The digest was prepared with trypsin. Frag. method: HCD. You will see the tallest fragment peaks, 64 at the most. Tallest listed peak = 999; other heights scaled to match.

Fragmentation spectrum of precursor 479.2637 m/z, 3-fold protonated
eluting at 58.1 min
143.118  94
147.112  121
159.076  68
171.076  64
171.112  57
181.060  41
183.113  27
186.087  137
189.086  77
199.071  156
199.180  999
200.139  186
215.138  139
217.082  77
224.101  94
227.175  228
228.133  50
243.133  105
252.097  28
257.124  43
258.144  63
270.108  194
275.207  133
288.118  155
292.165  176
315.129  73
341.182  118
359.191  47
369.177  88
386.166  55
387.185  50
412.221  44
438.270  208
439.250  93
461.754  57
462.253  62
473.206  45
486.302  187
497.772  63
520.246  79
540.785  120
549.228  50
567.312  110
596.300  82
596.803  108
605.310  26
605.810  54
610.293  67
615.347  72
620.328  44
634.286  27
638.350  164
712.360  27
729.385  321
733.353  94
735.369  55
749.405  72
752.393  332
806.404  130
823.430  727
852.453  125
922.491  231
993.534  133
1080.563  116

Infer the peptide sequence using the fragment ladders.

With a charge of 3+, the precursor at m/z 479.2637 amounts to 1434.769 Da as a neutral molecule.

Reading the y ions from the C-terminus, with water plus a proton (19.018) as the start:
y1 147.112: +128.094 = K
y2 275.207: +128.095 = K
y3 438.270: +163.063 = Y
y4 567.312: +129.042 = E
y5 638.350: +71.038 = A
y6 752.393: +114.043 = N
y7 823.430: +71.037 = A
y8 922.491: +99.061 = V
y9 993.534: +71.043 = A
y10 1080.563: +87.029 = S
Mass difference, last y ion to MH+: 355.21 = a gap that this step does not resolve

That gives [gap 355.21]SAVANAEYKK; these steps do not settle the rest.

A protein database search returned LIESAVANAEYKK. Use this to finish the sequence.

355.21: LIE, 355.211 by calculation
Peptide mass: 1434.772 Da (calculated).

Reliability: 0.99
Peak annotations: int(AV-CO) = 143.118, y1 = 147.112, int(SA) = 159.076, int(AV) = 171.112, int(AN) = 186.087, int(ES-CO) = 189.086, int(ES-H2O) = 199.071, a2 = 199.180, int(IE-CO) = 215.138, int(ES) = 217.082, b2 = 227.175, int(IE) = 243.133, int(ANA) = 257.124, int(SAV) = 258.144, int(ESA-H2O) = 270.108, y2 = 275.207, int(ESA) = 288.118, int(YK) = 292.165, int(NAE) = 315.129, int(ANAE) = 386.166, int(ESAV) = 387.185, y7(2+) = 412.221, y3 = 438.270, y8(2+) = 461.754, y8(2+) isotope = 462.253, y10(2+) = 540.785, y4 = 567.312, y11-H2O(2+) = 596.300, y11-H2O(2+) isotope = 596.803, y11(2+) = 605.310, y5 = 638.350, y6-NH3 = 735.369, y6 = 752.393, y7-NH3 = 806.404, y7 = 823.430, y8 = 922.491, y9 = 993.534, y10 = 1080.563